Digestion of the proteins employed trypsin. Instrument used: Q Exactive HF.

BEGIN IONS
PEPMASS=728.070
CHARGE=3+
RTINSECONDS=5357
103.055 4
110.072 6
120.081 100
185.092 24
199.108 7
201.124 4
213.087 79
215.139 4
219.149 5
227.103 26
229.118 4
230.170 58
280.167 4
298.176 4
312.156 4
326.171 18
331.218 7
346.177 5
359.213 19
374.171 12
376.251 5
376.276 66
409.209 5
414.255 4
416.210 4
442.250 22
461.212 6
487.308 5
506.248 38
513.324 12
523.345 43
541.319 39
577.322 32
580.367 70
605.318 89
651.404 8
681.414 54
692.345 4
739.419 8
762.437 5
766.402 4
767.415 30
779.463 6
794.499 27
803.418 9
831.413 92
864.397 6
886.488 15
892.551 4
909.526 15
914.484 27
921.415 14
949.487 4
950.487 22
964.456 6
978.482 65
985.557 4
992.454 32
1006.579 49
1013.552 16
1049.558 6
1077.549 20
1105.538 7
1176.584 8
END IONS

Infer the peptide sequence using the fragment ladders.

From precursor m/z 728.070 and charge 3+, the neutral mass comes to 2181.188 Da.

The y series is read from the C-terminus and starts from water plus a proton (19.018):
y1 376.276: +357.258 = K(+229.16)
y2 523.345: +147.069 = F
y3 580.367: +57.022 = G
y4 681.414: +101.047 = T
y5 794.499: +113.085 = L/I
y6 909.526: +115.027 = D
y7 1006.579: +97.053 = P
From the last y ion to the intact peptide (MH+): 1175.62 = an unresolved gap

The b series is read from the N-terminus and starts from a proton (1.007):
b1 359.213: +358.206 = E with the terminal +229.16
b2 506.248: +147.035 = M(+15.99)
b3 605.318: +99.070 = V
b5 831.413: +226.095 = possibly E + P
b6 978.482: +147.069 = F
b7 1077.549: +99.067 = V

From b 1077.549, y 1006.579 and the neutral mass: 99.07 = V

Putting the steps together: (tmt)-EM(ox)V[gap 226.095]FVVPDLTGFK(tmt). This is not a full sequence. I and L are not distinguished.

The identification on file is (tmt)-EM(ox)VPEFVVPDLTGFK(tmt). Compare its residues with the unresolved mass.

226.095: PE, 226.095 by calculation
Whole peptide: calculated 2181.180 Da, measured 2181.188.

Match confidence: 99%
Marked peaks: 120.081 = immonium F, 185.092 = internal-PD-CO, 199.108 = internal-PE-CO, 201.124 = internal-DL-CO, 213.087 = internal-PD, 215.139 = internal-LT, 227.103 = internal-PE, 229.118 = internal-DL, 230.170 = cleaved tag, 312.156 = internal-VPD, 326.171 = internal-VPE, 331.218 = a1, 359.213 = b1, 374.171 = internal-PEF, 376.276 = y1, 442.250 = b2-CH4SO, 506.248 = b2, 523.345 = y2, 541.319 = b3-CH4SO, 577.322 = a3, 580.367 = y3, 605.318 = b3, 681.414 = y4, 767.415 = b5-CH4SO, 794.499 = y5, 803.418 = a5, 831.413 = b5, 909.526 = y6, 914.484 = b6-CH4SO, 950.487 = a6, 978.482 = b6, 1006.579 = y7, 1013.552 = b7-CH4SO, 1049.558 = a7, 1077.549 = b7